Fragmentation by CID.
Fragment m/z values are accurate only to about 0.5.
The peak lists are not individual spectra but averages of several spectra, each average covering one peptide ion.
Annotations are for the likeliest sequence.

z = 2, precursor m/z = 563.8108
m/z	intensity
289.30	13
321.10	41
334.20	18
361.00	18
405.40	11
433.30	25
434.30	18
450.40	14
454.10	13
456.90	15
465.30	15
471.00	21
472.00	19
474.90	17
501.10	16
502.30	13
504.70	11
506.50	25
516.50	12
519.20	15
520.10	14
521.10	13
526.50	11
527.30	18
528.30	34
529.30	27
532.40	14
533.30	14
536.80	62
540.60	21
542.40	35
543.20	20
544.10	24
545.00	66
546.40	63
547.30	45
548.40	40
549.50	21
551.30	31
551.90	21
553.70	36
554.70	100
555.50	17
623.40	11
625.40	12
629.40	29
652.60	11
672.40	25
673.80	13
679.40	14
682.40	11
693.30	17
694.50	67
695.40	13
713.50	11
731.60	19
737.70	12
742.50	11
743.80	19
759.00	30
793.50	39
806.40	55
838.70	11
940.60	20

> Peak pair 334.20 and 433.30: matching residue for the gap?
Taking the difference yields 99.10, in agreement with valine (V), residue mass 99.07.

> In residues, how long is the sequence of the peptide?
The peptide has 10 residues.

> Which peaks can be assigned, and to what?
y3 321.10, y5 547.30, y6 694.50, y7 793.50, y8 940.60, y8++ 471.00, y9++ 506.50, b3 334.20, b4 433.30, b6 693.30, b7 806.40, p-H2O++ 554.70, y6 isotope 695.40

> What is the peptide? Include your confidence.
1. DAFVFLLSSK (confidence 99%)

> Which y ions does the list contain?
y3, y5, y6, y7, y8 and y9.

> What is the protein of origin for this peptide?
DNA repair protein rhp54 (rhp54, P41410), residues 679 to 688.

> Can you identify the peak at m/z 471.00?
Ion: y8++. m/z: 471.00. Corresponds to the last 8 residues (FVFLLSSK), charge 2+.